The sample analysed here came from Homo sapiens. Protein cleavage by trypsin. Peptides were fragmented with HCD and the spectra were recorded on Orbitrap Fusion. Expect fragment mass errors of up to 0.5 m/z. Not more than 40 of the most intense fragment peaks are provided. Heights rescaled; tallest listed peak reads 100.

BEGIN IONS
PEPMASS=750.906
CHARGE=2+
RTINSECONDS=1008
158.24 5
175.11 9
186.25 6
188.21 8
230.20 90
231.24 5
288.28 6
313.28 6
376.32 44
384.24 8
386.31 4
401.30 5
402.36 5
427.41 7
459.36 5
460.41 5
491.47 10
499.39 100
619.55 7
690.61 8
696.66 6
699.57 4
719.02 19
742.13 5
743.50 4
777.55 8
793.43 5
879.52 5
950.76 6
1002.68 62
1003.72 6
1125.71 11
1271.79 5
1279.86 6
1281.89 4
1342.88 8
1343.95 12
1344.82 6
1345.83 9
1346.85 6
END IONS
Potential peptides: {"[+229.1629]-PGDPQSAQDK[+229.1629]": 0.99}
Chemical formula: C58[13C]8H107N15[15N]2O22
Intensity explained: 52%
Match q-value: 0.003
Source protein: Splicing factor 1 (SF1, Q15637)
Residues: 297-306
Species: Homo sapiens
Precursor neutral mass: 1499.797 Da
Residues whose order the peaks leave open: P1-G2, P4-Q5
Peak identities: 376.32 [y1] | 384.24 [b2] | 491.47 [y2] | 499.39 [b3] | 619.55 [y3] | 690.61 [y4] | 696.66 [a5] | 742.13 [prec-H2O++] | 777.55 [y5] | 793.43 [b6-H2O] | 1002.68 [y7] | 1003.72 [y7 iso1] | 1125.71 [b9]